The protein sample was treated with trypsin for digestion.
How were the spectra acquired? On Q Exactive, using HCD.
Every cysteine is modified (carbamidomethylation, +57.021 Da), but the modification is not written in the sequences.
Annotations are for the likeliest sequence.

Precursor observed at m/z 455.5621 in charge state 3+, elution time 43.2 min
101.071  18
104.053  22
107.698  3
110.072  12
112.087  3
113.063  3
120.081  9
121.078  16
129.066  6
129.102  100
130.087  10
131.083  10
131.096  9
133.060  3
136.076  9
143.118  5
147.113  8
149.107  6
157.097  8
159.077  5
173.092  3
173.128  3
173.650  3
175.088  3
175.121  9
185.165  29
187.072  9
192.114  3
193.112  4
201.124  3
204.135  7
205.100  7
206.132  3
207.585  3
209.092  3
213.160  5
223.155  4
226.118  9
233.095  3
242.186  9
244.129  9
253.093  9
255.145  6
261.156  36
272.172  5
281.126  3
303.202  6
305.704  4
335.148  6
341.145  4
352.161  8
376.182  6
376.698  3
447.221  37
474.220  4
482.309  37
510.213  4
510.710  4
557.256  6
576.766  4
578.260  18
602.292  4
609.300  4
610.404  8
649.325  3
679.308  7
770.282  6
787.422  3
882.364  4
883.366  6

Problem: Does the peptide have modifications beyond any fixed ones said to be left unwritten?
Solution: No modifications to list.

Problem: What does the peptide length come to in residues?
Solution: 12 residues.

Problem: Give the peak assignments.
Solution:
m/z 129.10: y1-H2O
m/z 447.22: y4
m/z 261.16: y2
m/z 185.17: a2
m/z 104.05: imm(M)
m/z 578.26: y5
m/z 131.08: y2²⁺
m/z 130.09: y1-NH3
m/z 244.13: y2-NH3
m/z 147.11: y1
m/z 679.31: y6
m/z 376.18: y3
m/z 213.16: b2
m/z 576.77: y10²⁺
m/z 474.22: internal KDET
m/z 787.42: b7

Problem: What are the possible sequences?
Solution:
1. VLKDETTMADNK (confidence 99%)

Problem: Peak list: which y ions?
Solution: y1, y2, y3, y4, y5, y6 and y10.

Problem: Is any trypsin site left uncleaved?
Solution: 1 found, after K3.